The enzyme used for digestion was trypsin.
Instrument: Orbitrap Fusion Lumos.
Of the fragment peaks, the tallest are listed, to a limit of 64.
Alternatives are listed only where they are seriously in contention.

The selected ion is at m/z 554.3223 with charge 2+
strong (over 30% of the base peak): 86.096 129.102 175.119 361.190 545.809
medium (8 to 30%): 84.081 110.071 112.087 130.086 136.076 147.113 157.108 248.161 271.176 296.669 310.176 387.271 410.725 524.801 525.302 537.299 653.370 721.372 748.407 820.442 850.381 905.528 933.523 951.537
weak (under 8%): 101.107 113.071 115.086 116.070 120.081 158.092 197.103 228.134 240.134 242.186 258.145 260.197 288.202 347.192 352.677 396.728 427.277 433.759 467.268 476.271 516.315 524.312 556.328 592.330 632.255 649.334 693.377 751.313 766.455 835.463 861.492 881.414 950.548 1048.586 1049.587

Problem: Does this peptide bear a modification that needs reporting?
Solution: No, none.

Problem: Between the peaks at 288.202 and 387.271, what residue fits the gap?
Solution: It works out to 99.069, which fits valine (V) (residue mass 99.068).

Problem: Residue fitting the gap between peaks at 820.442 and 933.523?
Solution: The gap amounts to 113.081; the matching residue is leucine or isoleucine (L/I) at residue mass 113.084.

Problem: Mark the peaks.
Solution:
| m/z | ion |
|---|---|
| 175.119 | y1 +R |
| 288.202 | y2 +I |
| 387.271 | y3 +V |
| 516.315 | y4 +E |
| 653.370 | y5 +H |
| 766.455 | y6 +L |
| 951.537 | y8 +GQ |
| 476.271 | y8(2+) |
| 592.330 | b5 |
| 296.669 | b5(2+) |
| 721.372 | b6 +E |
| 361.190 | b6(2+) |
| 820.442 | b7 +V |
| 410.725 | b7(2+) |
| 933.523 | b8 +I |
| 467.268 | b8(2+) |
| 157.108 | y1-18 |
| 158.092 | y1-17 |
| 271.176 | y2-17 |
| 197.103 | b2-17 |
| 352.677 | b6-17(2+) |
| 693.377 | a6 |
| 905.528 | a8 |
| 545.809 | p-17(2+) |
| 86.096 | Imm-L/I |
| 110.071 | Imm-H |
| 112.087 | Imm-R-17 |

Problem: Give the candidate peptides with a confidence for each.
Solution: RGQLHEVIR
Reliability: 0.99

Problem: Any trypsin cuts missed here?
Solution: The sequence shows 1: after R1.

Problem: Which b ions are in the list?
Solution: b5, b6, b7 and b8.

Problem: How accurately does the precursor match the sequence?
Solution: Referenced to the computed m/z of 554.3227, the error is -0.7 ppm.